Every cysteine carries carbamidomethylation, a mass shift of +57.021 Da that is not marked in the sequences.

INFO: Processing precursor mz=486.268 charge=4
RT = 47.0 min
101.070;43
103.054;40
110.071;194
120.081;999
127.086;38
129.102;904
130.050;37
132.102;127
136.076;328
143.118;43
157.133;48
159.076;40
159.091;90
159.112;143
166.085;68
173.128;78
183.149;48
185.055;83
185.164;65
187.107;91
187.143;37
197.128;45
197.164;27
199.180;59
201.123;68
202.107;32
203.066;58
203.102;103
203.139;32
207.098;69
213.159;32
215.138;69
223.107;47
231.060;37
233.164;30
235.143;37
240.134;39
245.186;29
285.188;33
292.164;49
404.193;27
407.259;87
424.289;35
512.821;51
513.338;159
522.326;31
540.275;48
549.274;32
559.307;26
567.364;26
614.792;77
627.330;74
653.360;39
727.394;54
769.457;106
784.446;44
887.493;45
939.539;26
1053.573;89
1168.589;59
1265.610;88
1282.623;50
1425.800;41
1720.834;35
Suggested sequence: KVITAFNDGLNHLDSLKG
Probability correct: 90%
Elemental formula: C86H140N24O27
Calculated monoisotopic mass: 1941.0320 Da
Explained intensity: 33%
Observed mass: 1941.043 Da
Stretches of unproven order: K1-A5, G9-S15, L16-G18
Fragment matches: 110.071 (imm H), 120.081 (imm F), 159.112 (y3 2+), 187.107 (y2-NH3), 424.289 (b4-H2O), 513.338 (b5), 1053.573 (y10), 1168.589 (y11), 1265.610 (y12-NH3), 1282.623 (y12)

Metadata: The sample is from Mus musculus. Conditions of this sample: extract: 80% acetonitrile supernatant, HLB solid phase extraction, reduced and alkylated peptides. Keep in mind that nobody digested this sample with a protease before measuring it. Spectra were acquired on Q Exactive.